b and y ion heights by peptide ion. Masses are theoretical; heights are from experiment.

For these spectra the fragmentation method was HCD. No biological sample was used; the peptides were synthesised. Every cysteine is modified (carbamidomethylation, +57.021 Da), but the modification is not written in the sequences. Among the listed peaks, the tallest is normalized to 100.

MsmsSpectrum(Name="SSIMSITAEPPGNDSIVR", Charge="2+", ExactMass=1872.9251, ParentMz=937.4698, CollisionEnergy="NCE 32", productMz=[954.500, 1255.628, 474.303, 1083.543, 1154.580, 288.155, 857.448, 1455.744, 477.754, 175.119, 1368.712, 760.395, 419.196, 506.228, 920.439, 274.187, 720.360, 589.330, 1586.784, 703.373, 619.312, 175.071, 387.271, 791.397, 728.376], intensity=[100, 20, 13, 12, 11, 7, 6, 4, 4, 4, 3, 3, 3, 3, 1, 1, 1, 1, 1, 1, 1, 1, 1, 1, 1], annotation=["y9", "y12", "y4", "y10", "y11", "b3", "y8", "y14", "y9++", "y1", "y13", "y7", "b4", "b5", "b9", "y2", "b7", "y5", "y15", "y6", "b6", "b2", "y3", "b8", "y14++"])

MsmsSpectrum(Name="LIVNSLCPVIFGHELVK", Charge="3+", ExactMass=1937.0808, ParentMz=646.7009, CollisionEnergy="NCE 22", productMz=[856.464, 227.175, 806.929, 749.908, 649.850, 706.392, 326.244, 1138.662, 829.457, 569.835, 913.006, 942.541, 527.319, 682.388, 440.287, 1298.693, 415.232, 147.113, 800.433, 996.555, 471.774, 640.403, 625.367, 246.181, 359.265, 488.308, 1411.777, 846.961, 1041.609, 897.486, 790.419, 341.698], intensity=[100, 43, 37, 14, 10, 8, 7, 6, 5, 4, 4, 3, 2, 2, 2, 1, 1, 1, 1, 1, 1, 1, 1, 1, 1, 1, 1, 1, 1, 1, 1, 1], annotation=["y15++", "b2", "y14++", "y13++", "y11++", "y12++", "b3", "y10", "y7", "y10++", "y16++", "y8", "b5", "y6", "b4", "y11", "y7++", "y1", "b7", "b9", "y8++", "b6", "y5", "y2", "y3", "y4", "y12", "b15++", "y9", "b8", "b14++", "y6++"])

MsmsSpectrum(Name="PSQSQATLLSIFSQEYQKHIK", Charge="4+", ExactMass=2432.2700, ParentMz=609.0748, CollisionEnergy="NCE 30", productMz=[754.399, 810.941, 654.341, 710.883, 700.326, 813.410, 580.807, 599.278, 867.483, 528.241, 918.007, 397.256, 147.113, 313.151, 260.197, 185.092], intensity=[100, 55, 52, 20, 19, 16, 15, 14, 12, 10, 8, 8, 7, 6, 5, 5], annotation=["y12++", "y13++", "y10++", "y11++", "b7", "b8", "y9++", "b6", "y14++", "b5", "y15++", "y3", "y1", "b3", "y2", "b2"])

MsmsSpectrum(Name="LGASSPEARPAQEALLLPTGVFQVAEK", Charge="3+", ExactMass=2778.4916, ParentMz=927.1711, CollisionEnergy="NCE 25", productMz=[1075.578, 739.884, 796.426, 683.341, 538.293, 852.968, 1188.662, 1182.650, 594.835, 1301.746, 877.478, 1704.928, 721.388, 647.823, 978.525, 242.150, 416.214, 347.193, 1591.844, 147.113, 1365.676, 1478.760, 869.448, 171.113, 1037.537, 583.302, 329.182, 574.320], intensity=[100, 53, 44, 33, 25, 15, 14, 8, 7, 7, 6, 5, 4, 4, 3, 3, 3, 3, 3, 3, 2, 2, 2, 2, 2, 2, 1, 1], annotation=["y10", "b15++", "b16++", "b14++", "y10++", "b17++", "y11", "y22++", "y11++", "y12", "y8", "b17", "y6", "b13++", "y9", "b3", "b5", "y3", "b16", "y1", "b14", "b15", "b9", "b2", "b11", "b12++", "b4", "y5"])

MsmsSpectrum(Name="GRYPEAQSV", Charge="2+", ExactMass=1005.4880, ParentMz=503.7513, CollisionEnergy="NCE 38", productMz=[603.289, 205.118, 674.326, 802.384, 118.086, 377.193, 214.130, 337.666, 889.416, 302.148, 474.246, 401.696, 237.627, 445.212, 333.177, 404.214], intensity=[100, 56, 53, 39, 36, 27, 19, 12, 5, 4, 2, 1, 1, 1, 1, 1], annotation=["b5", "y2", "b6", "b7", "y1", "b3", "b2", "b6++", "b8", "b5++", "b4", "b7++", "b4++", "b8++", "y3", "y4"])

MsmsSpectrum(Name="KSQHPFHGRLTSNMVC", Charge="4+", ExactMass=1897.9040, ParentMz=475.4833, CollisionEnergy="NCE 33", productMz=[179.048, 745.884, 497.592, 481.252, 811.404, 688.863, 278.117, 574.295, 344.193, 725.373, 645.347, 459.578, 862.432, 538.281, 359.190, 216.134, 578.305, 431.720, 363.190], intensity=[100, 80, 20, 19, 12, 5, 4, 3, 2, 2, 2, 2, 1, 1, 1, 1, 1, 1, 1], annotation=["y1", "b13++", "b13+++", "b4", "b14++", "b12++", "y2", "b15+++", "b3", "b6", "b11++", "b12+++", "b7", "b9++", "b9+++", "b2", "b5", "b7++", "b6++"])